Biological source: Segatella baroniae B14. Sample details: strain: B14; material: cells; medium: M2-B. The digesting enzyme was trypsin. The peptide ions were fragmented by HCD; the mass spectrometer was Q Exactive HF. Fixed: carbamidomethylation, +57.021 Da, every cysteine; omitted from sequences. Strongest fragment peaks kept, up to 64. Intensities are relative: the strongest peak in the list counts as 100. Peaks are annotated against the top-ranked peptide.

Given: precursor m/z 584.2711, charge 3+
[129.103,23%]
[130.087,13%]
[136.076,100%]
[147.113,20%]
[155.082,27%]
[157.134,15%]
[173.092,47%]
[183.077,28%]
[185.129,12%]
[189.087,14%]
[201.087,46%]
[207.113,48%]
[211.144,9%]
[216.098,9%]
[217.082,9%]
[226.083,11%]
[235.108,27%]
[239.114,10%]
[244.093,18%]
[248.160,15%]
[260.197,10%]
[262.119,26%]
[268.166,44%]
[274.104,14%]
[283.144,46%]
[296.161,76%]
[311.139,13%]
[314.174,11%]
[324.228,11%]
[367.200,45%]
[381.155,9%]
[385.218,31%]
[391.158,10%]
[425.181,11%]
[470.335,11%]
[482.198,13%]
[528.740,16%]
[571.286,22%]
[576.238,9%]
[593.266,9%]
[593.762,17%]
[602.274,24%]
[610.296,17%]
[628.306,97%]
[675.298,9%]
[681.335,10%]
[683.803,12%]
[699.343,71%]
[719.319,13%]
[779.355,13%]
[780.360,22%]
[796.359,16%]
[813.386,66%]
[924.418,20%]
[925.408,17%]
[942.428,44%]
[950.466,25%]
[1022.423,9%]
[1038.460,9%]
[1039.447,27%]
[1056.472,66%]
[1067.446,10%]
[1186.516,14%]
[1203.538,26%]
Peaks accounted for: 129.103 = y1-H2O | 130.087 = y1-NH3 | 136.076 = imm Y | 147.113 = y1 | 157.134 = int(AI-CO) | 173.092 = a2 | 183.077 = b2-H2O | 185.129 = int(AI) | 201.087 = b2 | 207.113 = int(AY-CO) | 216.098 = int(NE-CO) | 226.083 = int(NE-H2O) | 235.108 = int(AY) | 239.114 = int(HT) | 244.093 = int(NE) | 248.160 = y2 | 262.119 = int(FN) | 283.144 = int(YF-CO) | 296.161 = b3-H2O | 311.139 = int(YF) | 314.174 = b3 | 367.200 = b4-H2O | 381.155 = int(GGEH) | 385.218 = y3 | 425.181 = int(YFN) | 528.740 = y10(2+) | 571.286 = y5 | 593.266 = y11-H2O(2+) | 593.762 = y11-NH3(2+) | 602.274 = y11(2+) | 610.296 = y6-H2O | 628.306 = y6 | 675.298 = y12-NH3(2+) | 681.335 = y7-H2O | 683.803 = y12(2+) | 699.343 = y7 | 719.319 = y13(2+) | 796.359 = y8-NH3 | 813.386 = y8 | 924.418 = y9-H2O | 925.408 = y9-NH3 | 942.428 = y9 | 1038.460 = y10-H2O | 1039.447 = y10-NH3 | 1056.472 = y10 | 1186.516 = y11-NH3 | 1203.538 = y11
Peptide candidates: {"EAIAYFNENAGGEHTK": "99%"}
Chemical formula: C76H111N21O27; Calculated monoisotopic mass: 1749.7958 Da; Precursor mass error: -2.5 ppm; Order not shown by the fragments: E1-A2, G12-E13